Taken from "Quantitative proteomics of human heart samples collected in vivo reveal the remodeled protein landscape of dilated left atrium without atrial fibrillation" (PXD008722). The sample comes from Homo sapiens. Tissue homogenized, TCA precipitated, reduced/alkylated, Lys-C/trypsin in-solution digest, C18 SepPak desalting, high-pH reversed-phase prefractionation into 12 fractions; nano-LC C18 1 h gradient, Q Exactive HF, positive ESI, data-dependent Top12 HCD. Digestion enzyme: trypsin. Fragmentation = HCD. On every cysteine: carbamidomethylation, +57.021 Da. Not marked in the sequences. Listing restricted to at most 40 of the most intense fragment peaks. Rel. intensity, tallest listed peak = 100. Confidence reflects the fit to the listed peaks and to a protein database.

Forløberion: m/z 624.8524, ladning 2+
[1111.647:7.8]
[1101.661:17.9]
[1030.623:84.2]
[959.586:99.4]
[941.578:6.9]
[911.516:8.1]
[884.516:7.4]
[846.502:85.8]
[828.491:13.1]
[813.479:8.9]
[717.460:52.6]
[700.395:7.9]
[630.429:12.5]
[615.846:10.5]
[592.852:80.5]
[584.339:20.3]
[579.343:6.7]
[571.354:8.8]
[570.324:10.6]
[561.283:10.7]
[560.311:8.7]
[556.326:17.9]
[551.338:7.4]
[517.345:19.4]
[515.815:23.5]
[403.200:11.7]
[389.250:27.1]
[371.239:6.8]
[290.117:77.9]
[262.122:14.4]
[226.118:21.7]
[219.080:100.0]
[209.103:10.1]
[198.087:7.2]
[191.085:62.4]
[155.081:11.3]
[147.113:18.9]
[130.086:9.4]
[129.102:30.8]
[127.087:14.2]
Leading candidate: M(+15.99)AALESLKGGKK (confident, 99%)
Modifications: oxidation on M1 | Chemical formula: C53H97N15O17S | Calculated monoisotopic mass: 1247.6908 Da | Share of listed intensity explained: 85% | Bond coverage: 9 of 11 | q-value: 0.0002 | From protein: Myomesin-1 (MYOM1, P52179) | Position in protein: 1672-1683 | Measured neutral mass: 1247.690 Da | Stretches of unproven order: G9-K11
What each peak is: 129.102 = y1-H2O, 130.086 = y1-NH3, 147.113 = y1, 155.081 = b2-CH4SO, 191.085 = a2, 219.080 = b2, 226.118 = b3-CH4SO, 262.122 = a3, 290.117 = b3, 371.239 = y4-H2O, 389.250 = y4, 403.200 = b4, 515.815 = y10 2+, 517.345 = y5, 551.338 = y11 2+, 592.852 = p-CH4SO 2+, 615.846 = p-H2O 2+, 630.429 = y6, 717.460 = y7, 828.491 = y8-H2O, 846.502 = y8, 941.578 = y9-H2O, 959.586 = y9, 1030.623 = y10, 1101.661 = y11